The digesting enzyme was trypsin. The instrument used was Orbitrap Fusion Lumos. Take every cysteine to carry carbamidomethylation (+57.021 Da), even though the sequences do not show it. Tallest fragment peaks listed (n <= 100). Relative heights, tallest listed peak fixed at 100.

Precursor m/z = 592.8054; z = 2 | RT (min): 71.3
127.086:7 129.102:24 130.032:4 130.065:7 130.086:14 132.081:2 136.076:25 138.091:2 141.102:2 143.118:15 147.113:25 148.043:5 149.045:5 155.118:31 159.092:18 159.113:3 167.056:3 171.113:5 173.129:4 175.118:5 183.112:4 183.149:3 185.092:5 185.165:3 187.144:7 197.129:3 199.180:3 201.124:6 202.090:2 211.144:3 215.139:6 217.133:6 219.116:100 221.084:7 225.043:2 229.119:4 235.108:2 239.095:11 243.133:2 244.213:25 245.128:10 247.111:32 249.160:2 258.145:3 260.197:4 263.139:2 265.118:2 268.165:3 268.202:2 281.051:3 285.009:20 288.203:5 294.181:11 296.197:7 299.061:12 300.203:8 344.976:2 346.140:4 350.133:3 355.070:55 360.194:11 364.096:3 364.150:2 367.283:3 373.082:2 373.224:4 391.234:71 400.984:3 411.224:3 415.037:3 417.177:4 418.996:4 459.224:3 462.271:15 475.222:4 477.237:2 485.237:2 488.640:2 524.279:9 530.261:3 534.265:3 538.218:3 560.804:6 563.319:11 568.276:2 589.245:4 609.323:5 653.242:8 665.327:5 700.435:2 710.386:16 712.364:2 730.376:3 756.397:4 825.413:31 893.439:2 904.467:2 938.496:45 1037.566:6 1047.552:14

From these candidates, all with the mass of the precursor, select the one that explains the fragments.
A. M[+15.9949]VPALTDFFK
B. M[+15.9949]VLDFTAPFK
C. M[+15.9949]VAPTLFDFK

M[+15.9949]VLDFTAPFK, labeled B. The matched b and y ions number 5 for A, 12 for B and 5 for C.

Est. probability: 99%
Ions assigned: y1-H2O 129.102 | y1-NH3 130.086 | y1 147.113 | b2-CH4SO 183.112 | LD-CO internal 201.124 | PF-CO internal 217.133 | a2 219.116 | LD internal 229.119 | PF internal 245.128 | b2 247.111 | y2 294.181 | b3-CH4SO 296.197 | DFT-H2O internal 346.140 | b3 360.194 | DFT internal 364.150 | y3-H2O 373.224 | y3 391.234 | b4-CH4SO 411.224 | y4 462.271 | b4 475.222 | LDFT internal 477.237 | prec-CH4SO++ 560.804 | y5 563.319 | y6 710.386 | b7-CH4SO 730.376 | y7 825.413 | y8 938.496 | y9 1037.566